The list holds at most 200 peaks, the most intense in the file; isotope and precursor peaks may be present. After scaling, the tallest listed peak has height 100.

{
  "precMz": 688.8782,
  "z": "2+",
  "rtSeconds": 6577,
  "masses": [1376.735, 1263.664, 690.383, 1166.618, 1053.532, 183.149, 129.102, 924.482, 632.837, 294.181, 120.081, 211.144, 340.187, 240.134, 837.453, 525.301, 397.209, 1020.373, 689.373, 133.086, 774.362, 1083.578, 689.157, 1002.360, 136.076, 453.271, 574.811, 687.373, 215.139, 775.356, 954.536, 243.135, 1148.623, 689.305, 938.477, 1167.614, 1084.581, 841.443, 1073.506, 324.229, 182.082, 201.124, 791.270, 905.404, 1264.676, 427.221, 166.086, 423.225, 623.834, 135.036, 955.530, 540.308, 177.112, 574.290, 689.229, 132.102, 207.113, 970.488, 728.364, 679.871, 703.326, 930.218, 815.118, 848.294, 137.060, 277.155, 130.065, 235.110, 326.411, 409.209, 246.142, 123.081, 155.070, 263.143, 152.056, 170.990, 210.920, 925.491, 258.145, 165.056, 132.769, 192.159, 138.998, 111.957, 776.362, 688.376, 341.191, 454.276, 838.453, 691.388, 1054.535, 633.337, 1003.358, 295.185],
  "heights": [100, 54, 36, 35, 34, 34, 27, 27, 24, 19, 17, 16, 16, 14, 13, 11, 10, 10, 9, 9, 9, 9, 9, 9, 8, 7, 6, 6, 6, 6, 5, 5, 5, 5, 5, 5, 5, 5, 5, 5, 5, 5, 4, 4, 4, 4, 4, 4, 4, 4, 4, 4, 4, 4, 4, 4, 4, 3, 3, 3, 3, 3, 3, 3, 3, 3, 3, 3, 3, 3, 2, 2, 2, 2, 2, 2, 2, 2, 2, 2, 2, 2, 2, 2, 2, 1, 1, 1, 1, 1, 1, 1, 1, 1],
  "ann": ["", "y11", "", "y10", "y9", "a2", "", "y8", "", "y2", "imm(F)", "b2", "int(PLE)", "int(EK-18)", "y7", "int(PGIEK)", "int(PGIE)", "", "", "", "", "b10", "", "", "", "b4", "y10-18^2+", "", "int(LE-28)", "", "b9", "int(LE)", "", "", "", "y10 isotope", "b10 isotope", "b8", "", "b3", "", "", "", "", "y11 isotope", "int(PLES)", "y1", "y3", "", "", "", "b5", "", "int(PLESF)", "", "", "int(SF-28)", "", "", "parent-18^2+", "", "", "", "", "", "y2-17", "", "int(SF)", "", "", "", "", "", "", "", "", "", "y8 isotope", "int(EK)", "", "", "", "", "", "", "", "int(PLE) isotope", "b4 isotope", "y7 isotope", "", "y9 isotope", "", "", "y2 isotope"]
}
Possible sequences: {"LPLESFPGIEKF": "99%"}
Mods: none | Molecular formula: C67H101N13O18 | Monoisotopic mass: 1375.7388 Da | Share of listed intensity explained: 51% | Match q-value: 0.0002 | Source protein: Flavin-containing monooxygenase 5 (FMO5, P49326) | Protein positions: 156-167 | Measured neutral mass: 1375.742 Da | Order not shown by the fragments: F6-G8

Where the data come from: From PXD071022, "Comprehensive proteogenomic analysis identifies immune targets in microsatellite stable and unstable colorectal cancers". Sample species: Homo sapiens. Experimental condition: material: primary tumor tissue (colon); clinical group: colorectal adenocarcinoma; extract: HLA class I peptides (W6/32 immunoprecipitation). Which protease was used? None; the peptides were measured undigested. The spectra were recorded on Orbitrap Ascend.